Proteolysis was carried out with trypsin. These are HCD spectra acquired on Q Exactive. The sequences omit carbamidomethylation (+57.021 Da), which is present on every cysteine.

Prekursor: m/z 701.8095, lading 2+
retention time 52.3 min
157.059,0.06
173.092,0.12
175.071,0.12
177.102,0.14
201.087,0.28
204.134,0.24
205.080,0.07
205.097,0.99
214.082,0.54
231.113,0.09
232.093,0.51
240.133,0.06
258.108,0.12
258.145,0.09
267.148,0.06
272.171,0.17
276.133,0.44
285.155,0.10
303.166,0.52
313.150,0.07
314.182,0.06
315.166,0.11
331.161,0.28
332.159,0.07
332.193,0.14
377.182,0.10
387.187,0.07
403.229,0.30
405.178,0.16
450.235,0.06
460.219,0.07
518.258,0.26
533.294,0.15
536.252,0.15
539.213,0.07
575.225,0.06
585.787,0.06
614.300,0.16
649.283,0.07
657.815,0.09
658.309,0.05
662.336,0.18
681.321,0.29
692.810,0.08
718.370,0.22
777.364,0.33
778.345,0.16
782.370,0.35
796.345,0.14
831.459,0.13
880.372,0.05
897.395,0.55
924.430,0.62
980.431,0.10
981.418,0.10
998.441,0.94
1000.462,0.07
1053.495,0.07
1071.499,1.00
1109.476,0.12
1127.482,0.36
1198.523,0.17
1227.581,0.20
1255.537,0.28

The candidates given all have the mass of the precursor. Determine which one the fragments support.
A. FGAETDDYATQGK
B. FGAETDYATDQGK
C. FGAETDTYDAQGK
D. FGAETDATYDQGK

Answer: C

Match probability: 0.99
Interpreted peaks:
205.097 b2
998.441 y9
897.395 y8
276.133 b3
1127.482 y10
782.370 y7
403.229 y4
681.321 y6
201.087 internal AE
1255.537 y12
518.258 y5
204.134 y2
1198.523 y11
405.178 b4
177.102 a2
332.193 y3
258.108 internal GAE
1109.476 y10-H2O
173.092 internal AE-CO
315.166 y3-NH3
980.431 y9-H2O
981.418 y9-NH3
377.182 a4
692.810 p-H2O++
332.159 y6-H2O++
314.182 y3-H2O
880.372 y8-NH3
Likely interfering peptide: SSGVFFDEKEEK (2+), giving b2 175.071, b3 232.093, b4 331.161, y4 533.294, y5 662.336, y6 777.364, y7 924.430, y8 1071.499